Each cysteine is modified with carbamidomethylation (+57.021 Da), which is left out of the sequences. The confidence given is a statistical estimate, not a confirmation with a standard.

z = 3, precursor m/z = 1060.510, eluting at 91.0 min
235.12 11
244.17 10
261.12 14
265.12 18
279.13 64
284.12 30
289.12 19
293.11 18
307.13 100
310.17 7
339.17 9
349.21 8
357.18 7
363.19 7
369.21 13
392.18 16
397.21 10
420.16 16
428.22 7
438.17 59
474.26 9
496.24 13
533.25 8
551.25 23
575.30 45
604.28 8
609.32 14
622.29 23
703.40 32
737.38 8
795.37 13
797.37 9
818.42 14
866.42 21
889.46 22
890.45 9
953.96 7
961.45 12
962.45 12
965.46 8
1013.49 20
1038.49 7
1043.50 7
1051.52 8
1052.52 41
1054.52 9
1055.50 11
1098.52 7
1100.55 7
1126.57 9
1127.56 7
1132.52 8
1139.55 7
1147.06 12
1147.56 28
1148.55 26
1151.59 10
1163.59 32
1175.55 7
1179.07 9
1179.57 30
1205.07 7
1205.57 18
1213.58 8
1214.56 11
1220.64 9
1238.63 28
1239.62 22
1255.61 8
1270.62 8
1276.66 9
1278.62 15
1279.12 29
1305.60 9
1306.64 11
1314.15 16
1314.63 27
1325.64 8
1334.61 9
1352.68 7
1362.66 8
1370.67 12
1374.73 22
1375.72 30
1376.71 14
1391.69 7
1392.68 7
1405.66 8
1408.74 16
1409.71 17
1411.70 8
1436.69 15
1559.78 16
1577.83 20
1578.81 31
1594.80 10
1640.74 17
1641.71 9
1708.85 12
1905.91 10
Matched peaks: y3+ +TTK = 349.21, y5+ +PE = 575.30, y6+ +K = 703.40, y7+ +D = 818.42, y8+ +A = 889.46, y9+ +Y = 1052.52, y10+ +V = 1151.59, y11+ +S = 1238.63, y13+ +GL = 1408.74, y14+ +W = 1594.80, y15+ +N = 1708.85, y20++ = 1147.56, y21++ +D = 1205.07, y22++ +F = 1278.62, y23++ +A = 1314.15, y24++ +L = 1370.67, b2+ +T[Formyl]Y = 293.11, y13-NH3+ = 1391.69, y23-NH3++ = 1305.60, b18-H2O++ = 1055.50, a2+ = 265.12, y21++ isotope = 1205.57, y22++ isotope = 1279.12
Putative peptide: T[Formyl]YM[Oxidation]LAFDVNDEKNWGLSVYADKPETTK [50%]; alternatively [Formyl]-TYM[Oxidation]LAFDVNDEKNWGLSVYADKPETTK [30%]
Protein: Alpha-1-acid glycoprotein 1 (ORM1, P02763); Residues: 127-153; Organism: Homo sapiens

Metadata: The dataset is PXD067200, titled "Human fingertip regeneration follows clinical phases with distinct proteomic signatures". The sample comes from Homo sapiens. Wound fluid proteins separated by gel; gel regions excised, reduced, alkylated, in-gel trypsin digested; retention time peptide standards spiked; nano-LC with trap column, 90 min gradient; Q Exactive HF data-dependent acquisition, label-free. Conditions of this sample: material: wound fluid; clinical group: fingertip amputation wound; treatment: silicone finger cap. Protease: trypsin. Spectra from Q Exactive HF.